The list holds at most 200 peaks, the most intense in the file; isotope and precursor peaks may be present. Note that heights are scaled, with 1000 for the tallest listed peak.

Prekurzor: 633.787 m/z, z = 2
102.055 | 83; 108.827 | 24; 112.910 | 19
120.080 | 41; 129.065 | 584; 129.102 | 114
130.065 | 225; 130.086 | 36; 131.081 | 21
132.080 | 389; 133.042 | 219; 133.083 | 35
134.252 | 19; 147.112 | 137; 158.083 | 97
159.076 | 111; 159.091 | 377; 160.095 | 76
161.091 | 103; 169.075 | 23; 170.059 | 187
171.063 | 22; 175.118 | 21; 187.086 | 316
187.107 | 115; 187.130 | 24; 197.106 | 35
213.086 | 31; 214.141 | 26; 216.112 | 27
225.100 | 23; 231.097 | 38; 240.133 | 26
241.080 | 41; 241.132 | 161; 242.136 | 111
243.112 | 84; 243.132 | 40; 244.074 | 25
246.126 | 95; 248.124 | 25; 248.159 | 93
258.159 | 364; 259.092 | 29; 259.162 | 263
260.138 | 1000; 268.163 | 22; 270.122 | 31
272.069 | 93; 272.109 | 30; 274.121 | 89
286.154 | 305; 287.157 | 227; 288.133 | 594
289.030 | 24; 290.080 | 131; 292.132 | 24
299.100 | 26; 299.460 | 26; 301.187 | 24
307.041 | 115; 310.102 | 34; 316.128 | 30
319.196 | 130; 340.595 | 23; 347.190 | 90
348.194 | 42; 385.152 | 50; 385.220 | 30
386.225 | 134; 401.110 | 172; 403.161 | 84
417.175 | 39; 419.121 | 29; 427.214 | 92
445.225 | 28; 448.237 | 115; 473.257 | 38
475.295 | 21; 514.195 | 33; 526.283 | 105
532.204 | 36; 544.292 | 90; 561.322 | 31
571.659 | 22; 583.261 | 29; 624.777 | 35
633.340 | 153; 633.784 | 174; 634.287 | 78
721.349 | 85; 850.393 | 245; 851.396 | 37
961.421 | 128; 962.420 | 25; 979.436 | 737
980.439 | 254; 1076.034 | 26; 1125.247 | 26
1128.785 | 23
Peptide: TWEEC[Carbamidomethyl]LEATK 0.99
Formula: C54H83N13O20S | Share of listed intensity explained: 53% | Bonds covered: 9 of 9 | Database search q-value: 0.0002 | Precursor neutral mass: 1265.559 Da | Residues whose order the peaks leave open: none
Labelled peaks:
imm(E): 102.055
y1-H2O: 129.102
y1-NH3: 130.086
imm(C(cam)): 133.042
y1: 147.112
imm(W): 159.091
imm(W) isotope: 160.095
int EE-CO: 231.097
int EE-H2O: 241.080
int LE: 243.132
int C[Carbamidomethyl]L-CO: 246.126
y2: 248.159
int EE: 259.092
a2: 260.138
b2-H2O: 270.122
int EC[Carbamidomethyl]-H2O: 272.069
int C[Carbamidomethyl]L: 274.121
b2: 288.133
int EC[Carbamidomethyl]: 290.080
y3-H2O: 301.187
int WE: 316.128
y3: 319.196
int EC[Carbamidomethyl]L-H2O: 385.152
int EEC[Carbamidomethyl]-H2O: 401.110
int EC[Carbamidomethyl]L: 403.161
b3: 417.175
int EEC[Carbamidomethyl]: 419.121
y4: 448.237
int EEC[Carbamidomethyl]L: 532.204
y5-NH3: 544.292
y5: 561.322
y9 2+: 583.261
p-H2O 2+: 624.777
p 2+: 633.784
p 2+ isotope: 634.287
y6: 721.349
y7: 850.393
y7 isotope: 851.396
y8-H2O: 961.421
y8-H2O isotope: 962.420
y8: 979.436
y8 isotope: 980.439

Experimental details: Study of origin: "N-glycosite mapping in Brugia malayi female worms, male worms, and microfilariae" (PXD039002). Material from Brugia malayi was analysed. Experimental condition: material: whole worms; time: adult female; treatment: PNGase F deglycosylation in 18O water; extract: total tryptic peptides (no enrichment). Enzyme used for proteolysis: trypsin. MS/MS on Q Exactive, fragmentation by HCD.